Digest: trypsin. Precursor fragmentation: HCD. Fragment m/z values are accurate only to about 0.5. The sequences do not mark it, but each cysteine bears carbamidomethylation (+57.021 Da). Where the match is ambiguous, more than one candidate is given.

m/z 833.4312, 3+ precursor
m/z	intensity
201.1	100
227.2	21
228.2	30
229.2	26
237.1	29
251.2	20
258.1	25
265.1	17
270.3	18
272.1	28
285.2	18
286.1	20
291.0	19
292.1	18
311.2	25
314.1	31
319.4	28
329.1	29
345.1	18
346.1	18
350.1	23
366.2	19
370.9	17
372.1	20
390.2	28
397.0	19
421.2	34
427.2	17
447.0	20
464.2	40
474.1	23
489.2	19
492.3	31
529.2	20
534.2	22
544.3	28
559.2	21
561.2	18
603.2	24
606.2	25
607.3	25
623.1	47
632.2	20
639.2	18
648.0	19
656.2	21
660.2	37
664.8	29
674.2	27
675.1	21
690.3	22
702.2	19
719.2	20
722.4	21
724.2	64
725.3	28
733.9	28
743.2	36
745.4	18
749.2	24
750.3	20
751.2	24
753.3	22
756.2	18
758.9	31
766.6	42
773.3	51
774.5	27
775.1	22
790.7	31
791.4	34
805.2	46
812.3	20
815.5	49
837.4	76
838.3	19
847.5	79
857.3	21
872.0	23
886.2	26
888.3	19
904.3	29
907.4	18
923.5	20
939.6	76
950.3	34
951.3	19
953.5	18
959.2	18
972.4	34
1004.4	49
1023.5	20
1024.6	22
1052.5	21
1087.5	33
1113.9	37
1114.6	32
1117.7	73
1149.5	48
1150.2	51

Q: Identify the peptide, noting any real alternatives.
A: SLAGYEAILHDIQHLLTGNM[Oxidation]SAK
Certainty: 0.99
Lower-ranked matches: none in contention

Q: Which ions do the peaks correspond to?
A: 201.1 is b2, 272.1 is b3, 329.1 is b4, 492.3 is b5, 603.2 is b6-H2O or y16^3, 606.2 is y6-NH3, 623.1 is y6, 664.8 is y12^2, 674.2 is b7-H2O, 722.4 is y13^2, 724.2 is y7, 725.3 is y7 13C, 743.2 is y20^3, 775.1 is b14^2, 790.7 is y14^2, 805.2 is b8, 837.4 is y8, 838.3 is y8 13C, 847.5 is y15^2, 939.6 is y17^2, 950.3 is y9, 951.3 is y9 13C, 1004.4 is y18^2, 1087.5 is y10, 1113.9 is y20^2, 1149.5 is y21^2

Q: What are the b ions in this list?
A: b2, b3, b4, b5, b8 and b14.

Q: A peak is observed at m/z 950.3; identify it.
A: m/z 950.3 corresponds to y9, i.e. the last 9 residues (LLTGNMSAK), charge 1+.

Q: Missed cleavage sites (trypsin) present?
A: It has none.

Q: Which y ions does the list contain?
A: y6, y7, y8, y9, y10, y12, y13, y14, y15, y17, y18, y20 and y21.